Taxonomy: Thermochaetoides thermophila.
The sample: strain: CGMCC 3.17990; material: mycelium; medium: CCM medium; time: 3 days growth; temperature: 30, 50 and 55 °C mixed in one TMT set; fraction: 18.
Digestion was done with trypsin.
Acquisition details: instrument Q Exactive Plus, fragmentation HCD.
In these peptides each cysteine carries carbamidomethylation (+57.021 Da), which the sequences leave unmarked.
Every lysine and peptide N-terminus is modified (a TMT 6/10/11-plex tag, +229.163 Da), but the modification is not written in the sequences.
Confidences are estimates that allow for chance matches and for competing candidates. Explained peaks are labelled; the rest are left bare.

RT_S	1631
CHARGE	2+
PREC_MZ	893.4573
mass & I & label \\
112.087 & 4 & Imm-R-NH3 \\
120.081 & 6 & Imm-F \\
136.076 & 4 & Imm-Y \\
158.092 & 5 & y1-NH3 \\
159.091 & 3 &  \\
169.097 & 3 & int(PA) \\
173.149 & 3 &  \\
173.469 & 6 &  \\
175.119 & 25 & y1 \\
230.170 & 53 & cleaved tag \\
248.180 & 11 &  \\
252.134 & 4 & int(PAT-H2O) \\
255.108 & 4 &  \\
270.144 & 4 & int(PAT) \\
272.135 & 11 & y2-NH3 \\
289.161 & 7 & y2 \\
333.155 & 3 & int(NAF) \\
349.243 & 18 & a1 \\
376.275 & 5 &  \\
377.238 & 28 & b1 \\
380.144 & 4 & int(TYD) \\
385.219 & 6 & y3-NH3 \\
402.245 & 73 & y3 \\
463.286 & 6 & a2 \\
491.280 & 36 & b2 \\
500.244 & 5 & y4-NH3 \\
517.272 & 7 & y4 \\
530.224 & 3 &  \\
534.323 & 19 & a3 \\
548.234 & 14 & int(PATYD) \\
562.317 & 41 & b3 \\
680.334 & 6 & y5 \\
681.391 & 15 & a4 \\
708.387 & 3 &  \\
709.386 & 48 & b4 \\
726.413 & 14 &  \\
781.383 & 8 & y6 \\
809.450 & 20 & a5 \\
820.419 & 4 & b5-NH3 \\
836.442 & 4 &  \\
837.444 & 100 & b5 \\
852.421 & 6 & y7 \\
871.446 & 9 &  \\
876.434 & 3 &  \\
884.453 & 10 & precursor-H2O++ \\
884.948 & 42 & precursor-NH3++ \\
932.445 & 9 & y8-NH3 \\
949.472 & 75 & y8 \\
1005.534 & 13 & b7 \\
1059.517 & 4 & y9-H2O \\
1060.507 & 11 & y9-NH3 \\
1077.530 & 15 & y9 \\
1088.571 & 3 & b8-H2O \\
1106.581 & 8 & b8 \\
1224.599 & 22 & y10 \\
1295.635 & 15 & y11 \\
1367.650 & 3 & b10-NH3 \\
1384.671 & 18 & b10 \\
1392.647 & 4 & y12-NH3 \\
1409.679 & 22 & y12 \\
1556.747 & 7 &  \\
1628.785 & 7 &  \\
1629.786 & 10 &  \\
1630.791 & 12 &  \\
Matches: {"FNAFQPATYDLNR": "99%"}
PTMs: only the fixed ones; Elemental formula: C79[13C]4H121N20[15N]O23; Calculated monoisotopic mass: 1784.9049 Da; Error: -2.7 ppm; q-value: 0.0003; Organism: Chaetomium thermophilum; Observed mass: 1784.900 Da; Order not fixed by the main ion series: none